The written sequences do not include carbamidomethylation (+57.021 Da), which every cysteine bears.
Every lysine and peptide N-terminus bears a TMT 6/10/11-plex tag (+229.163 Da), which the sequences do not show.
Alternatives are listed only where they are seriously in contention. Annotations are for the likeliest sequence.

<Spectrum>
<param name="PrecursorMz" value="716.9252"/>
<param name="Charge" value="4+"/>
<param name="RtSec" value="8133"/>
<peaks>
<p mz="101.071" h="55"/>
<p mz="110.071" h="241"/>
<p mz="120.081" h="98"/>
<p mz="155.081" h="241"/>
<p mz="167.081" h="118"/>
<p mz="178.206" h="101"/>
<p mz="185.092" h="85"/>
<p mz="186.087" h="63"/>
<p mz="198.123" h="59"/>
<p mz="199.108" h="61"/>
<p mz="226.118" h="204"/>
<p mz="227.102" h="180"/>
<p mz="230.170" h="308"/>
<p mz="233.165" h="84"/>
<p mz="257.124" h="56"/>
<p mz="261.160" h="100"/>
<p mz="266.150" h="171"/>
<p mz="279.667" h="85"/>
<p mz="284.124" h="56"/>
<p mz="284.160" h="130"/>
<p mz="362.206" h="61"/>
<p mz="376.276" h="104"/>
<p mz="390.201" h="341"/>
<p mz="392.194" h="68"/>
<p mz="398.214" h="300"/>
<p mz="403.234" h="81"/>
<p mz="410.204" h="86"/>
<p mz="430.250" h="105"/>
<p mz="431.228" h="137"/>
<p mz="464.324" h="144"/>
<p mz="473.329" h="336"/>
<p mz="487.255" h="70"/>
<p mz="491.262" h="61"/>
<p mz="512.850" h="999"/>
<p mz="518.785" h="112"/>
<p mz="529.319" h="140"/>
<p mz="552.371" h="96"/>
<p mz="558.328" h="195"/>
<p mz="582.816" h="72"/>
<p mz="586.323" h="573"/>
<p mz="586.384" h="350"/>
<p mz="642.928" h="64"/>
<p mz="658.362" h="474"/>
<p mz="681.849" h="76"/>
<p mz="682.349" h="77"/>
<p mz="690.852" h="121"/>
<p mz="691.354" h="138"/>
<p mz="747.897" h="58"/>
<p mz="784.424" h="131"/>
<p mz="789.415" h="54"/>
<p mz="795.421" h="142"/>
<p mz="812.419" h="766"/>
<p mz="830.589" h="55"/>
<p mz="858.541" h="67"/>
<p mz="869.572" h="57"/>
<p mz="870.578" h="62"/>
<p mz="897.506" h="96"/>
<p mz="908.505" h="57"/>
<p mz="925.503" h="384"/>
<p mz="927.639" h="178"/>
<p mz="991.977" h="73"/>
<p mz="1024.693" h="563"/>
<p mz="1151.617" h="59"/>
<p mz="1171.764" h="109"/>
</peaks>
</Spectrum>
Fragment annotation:
| m/z | ion |
|---|---|
| 376.276 | y1 +K |
| 473.329 | y2 +P |
| 830.589 | y3 +K |
| 927.639 | y4 +P |
| 464.324 | y4²⁺ |
| 1024.693 | y5 +P |
| 512.850 | y5²⁺ |
| 1171.764 | y6 +F |
| 586.384 | y6²⁺ |
| 642.928 | y7²⁺ +I |
| 390.201 | b1 +C |
| 487.255 | b2 +P |
| 586.323 | b3 +V |
| 812.419 | b5 +PE |
| 925.503 | b6 +I |
| 362.206 | a1 |
| 558.328 | a3 |
| 784.424 | a5 |
| 897.506 | a6 |
| 155.081 | int. PG |
| 167.081 | int. PS-H2O |
| 185.092 | int. PS |
| 199.108 | int. PE-CO |
| 226.118 | int. PGA |
| 227.102 | int. PE |
| 233.165 | int. FI-CO |
| 261.160 | int. FI |
| 266.150 | int. PSV-H2O |
| 284.160 | int. PSV |
| 410.204 | int. PGAPS |
| 431.228 | int. PSVF |
| 552.371 | int. PPK |
| 120.081 | Imm-F |
| 230.170 | whole tag |
Best hit: CPVPEIPGAPSVFIFPPKPK 99%
Modifications: only the fixed ones
Chemical formula: C129[13C]12H221N26[15N]3O31S
Theoretical neutral mass: 2863.6643 Da
Precursor error: +2.6 ppm
Matched intensity: 71%
Residues the ladder does not order: P4-E5, P7-F13

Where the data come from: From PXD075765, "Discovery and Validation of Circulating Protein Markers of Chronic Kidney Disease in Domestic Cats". The sample was prepared from Felis catus. The digesting enzyme was trypsin. Run on Orbitrap Fusion Lumos.